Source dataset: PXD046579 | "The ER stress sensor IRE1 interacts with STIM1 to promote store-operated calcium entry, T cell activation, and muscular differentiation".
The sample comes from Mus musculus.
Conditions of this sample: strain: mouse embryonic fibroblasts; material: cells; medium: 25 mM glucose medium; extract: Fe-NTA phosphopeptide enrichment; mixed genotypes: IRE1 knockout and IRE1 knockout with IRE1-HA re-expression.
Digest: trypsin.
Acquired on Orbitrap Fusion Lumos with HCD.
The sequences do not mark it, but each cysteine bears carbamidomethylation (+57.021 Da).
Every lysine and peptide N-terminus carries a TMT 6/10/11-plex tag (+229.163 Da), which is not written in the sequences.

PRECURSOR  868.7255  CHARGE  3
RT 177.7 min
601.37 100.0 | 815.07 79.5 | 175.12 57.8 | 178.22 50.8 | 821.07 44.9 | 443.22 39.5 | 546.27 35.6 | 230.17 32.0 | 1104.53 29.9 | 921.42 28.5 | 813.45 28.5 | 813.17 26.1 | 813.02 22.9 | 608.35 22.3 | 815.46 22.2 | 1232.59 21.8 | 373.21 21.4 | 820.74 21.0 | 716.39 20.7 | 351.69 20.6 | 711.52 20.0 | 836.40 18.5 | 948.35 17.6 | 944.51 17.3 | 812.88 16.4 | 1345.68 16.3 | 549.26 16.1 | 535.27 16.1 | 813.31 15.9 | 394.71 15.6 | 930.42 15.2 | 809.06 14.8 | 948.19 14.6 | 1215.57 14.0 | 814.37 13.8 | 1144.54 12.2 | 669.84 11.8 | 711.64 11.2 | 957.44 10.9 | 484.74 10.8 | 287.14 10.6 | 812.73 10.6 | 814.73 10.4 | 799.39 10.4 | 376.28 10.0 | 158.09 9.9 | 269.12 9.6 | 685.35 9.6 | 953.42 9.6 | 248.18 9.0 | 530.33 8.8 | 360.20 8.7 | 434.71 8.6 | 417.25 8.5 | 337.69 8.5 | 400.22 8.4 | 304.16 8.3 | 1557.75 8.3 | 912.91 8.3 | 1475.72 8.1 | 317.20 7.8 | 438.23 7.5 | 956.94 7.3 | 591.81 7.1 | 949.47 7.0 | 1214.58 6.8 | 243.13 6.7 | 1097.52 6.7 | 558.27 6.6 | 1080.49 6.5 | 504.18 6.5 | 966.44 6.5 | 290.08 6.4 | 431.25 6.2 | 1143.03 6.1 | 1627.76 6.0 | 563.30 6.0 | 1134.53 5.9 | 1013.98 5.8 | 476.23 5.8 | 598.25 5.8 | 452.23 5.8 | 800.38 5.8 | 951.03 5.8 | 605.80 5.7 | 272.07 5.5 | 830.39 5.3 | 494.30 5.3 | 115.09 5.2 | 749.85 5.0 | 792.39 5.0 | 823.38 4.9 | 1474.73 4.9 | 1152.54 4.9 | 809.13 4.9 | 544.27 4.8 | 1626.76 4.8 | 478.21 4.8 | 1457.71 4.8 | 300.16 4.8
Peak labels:
ion	m/z
y1-NH3	158.09
y1	175.12
tag ion	230.17
y2-NH3	287.14
int. DAL	300.16
y2	304.16
b1	317.20
b4++	351.69
y3-NH3	400.22
y3	417.25
b2	431.25
b6-H3PO4++	443.22
int. CEVD	504.18
y4	530.33
b3	546.27
y5	601.37
b4-NH3	685.35
y6	716.39
b5-NH3	799.39
y7	815.46
y8	944.51
b14-H3PO4++	953.42
y9	1104.53
y10-H2O	1214.58
y10-NH3	1215.57
y10	1232.59
y11	1345.68
y12	1474.73
y12 13C	1475.72
y13-CH4SO	1557.75
Shortlist:
* SNDRNS(+79.97)M(+15.99)EIQCEVDALLER (0.99)
PTMs: phosphorylation on S6 and oxidation on M7; Monoisotopic mass: 2603.1560 Da; Precursor mass error: -0.5 ppm; Share of listed intensity explained: 39%; Cleavages seen: 16 of 18; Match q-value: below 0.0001; Protein match: Kinesin-like protein KIF23 (Kif23, E9Q5G3); Protein positions: 155-173; Order not fixed by the main ion series: N5-M7